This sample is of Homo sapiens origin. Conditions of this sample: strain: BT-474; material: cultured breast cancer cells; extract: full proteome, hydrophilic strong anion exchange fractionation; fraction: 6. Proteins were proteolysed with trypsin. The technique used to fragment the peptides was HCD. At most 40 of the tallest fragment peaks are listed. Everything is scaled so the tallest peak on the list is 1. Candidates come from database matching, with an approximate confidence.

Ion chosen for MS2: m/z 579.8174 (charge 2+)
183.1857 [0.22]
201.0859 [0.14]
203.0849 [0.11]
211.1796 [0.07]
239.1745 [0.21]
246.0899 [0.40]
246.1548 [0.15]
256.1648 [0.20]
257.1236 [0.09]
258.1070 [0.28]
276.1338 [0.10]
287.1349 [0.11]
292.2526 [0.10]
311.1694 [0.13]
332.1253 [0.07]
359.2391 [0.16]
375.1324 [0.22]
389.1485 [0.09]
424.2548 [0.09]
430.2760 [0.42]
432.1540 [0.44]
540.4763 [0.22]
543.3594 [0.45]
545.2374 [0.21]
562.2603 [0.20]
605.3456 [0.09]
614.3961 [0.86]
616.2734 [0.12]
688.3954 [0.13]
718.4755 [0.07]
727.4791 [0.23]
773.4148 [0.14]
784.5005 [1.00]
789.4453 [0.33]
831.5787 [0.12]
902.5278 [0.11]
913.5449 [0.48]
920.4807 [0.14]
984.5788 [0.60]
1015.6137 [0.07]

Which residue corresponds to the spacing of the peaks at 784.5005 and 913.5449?
Taking the difference yields 129.0444, in agreement with glutamate (E), residue mass 129.0426.

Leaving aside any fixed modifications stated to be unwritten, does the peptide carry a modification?
Yes, this peptide carries carbamylation on the N-terminus.

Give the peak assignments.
{"y2 +AR": 246.15, "y3 +L": 359.24, "y4 +A": 430.28, "y5 +L": 543.36, "y6 +A": 614.40, "y7 +L": 727.48, "y8 +G": 784.50, "y9 +E": 913.54, "y10 +A": 984.58, "b2 +[Carbamyl]-MA": 246.09, "b3 +E": 375.13, "b4 +G": 432.15, "b5 +L": 545.24, "b6 +A": 616.27, "internal AE": 201.09, "internal ALA": 256.16, "internal AEG": 258.11}

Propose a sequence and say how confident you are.
[Carbamyl]-MAEGLALALAR (prob. 0.99)

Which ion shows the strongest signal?
Ion: y8. m/z: 784.5005. Corresponds to the last 8 residues (GLALALAR), charge 1+.

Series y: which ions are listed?
y2, y3, y4, y5, y6, y7, y8, y9 and y10.